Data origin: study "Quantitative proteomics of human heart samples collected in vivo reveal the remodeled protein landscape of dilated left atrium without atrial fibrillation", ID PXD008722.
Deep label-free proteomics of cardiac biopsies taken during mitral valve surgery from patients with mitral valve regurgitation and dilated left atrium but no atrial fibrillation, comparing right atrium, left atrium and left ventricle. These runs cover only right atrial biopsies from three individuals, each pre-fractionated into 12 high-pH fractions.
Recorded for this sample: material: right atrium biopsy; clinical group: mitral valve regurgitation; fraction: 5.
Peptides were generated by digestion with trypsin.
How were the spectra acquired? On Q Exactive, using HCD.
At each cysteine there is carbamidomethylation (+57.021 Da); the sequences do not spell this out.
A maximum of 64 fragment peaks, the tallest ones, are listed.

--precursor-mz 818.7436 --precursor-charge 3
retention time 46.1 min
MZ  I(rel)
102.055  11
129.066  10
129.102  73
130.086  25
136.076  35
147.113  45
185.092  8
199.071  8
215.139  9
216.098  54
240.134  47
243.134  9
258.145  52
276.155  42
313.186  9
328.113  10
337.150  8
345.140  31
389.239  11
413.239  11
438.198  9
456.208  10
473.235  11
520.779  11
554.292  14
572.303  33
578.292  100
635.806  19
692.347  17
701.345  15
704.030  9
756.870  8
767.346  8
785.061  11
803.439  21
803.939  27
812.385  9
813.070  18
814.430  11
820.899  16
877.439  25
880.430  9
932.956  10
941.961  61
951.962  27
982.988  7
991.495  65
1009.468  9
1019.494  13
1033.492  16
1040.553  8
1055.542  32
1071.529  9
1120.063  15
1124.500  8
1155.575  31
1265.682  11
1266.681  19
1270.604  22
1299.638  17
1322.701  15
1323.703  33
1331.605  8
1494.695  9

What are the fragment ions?
102.055 = imm(E) | 129.102 = y1-H2O | 130.086 = y1-NH3 | 136.076 = imm(Y) | 147.113 = y1 | 199.071 = b2-NH3 | 215.139 = EL-CO internal | 216.098 = b2 | 243.134 = EL internal | 258.145 = y2-H2O | 276.155 = y2 | 328.113 = b3-NH3 | 345.140 = b3 | 389.239 = y3 | 456.208 = b4-NH3 | 473.235 = b4 | 520.779 = y8++ | 554.292 = b5-H2O | 572.303 = b5 | 578.292 = y9++ | 635.806 = y10++ | 692.347 = y11++ | 701.345 = b6 | 704.030 = y17+++ | 756.870 = y12++ | 785.061 = y19+++ | 812.385 = y13-NH3++ | 813.070 = precursor-NH3+++ | 814.430 = b7 | 820.899 = y13++ | 877.439 = y14++ | 932.956 = y15-H2O++ | 941.961 = y15++ | 951.962 = b16++ | 982.988 = y16-NH3++ | 991.495 = y16++ | 1033.492 = b17++ | 1040.553 = y8 | 1055.542 = y17++ | 1071.529 = b9 | 1120.063 = y18++ | 1155.575 = y9 | 1270.604 = y10 | 1299.638 = b11

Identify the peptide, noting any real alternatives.
1. TNEKVELQELN(deam)DRFANYIEK, high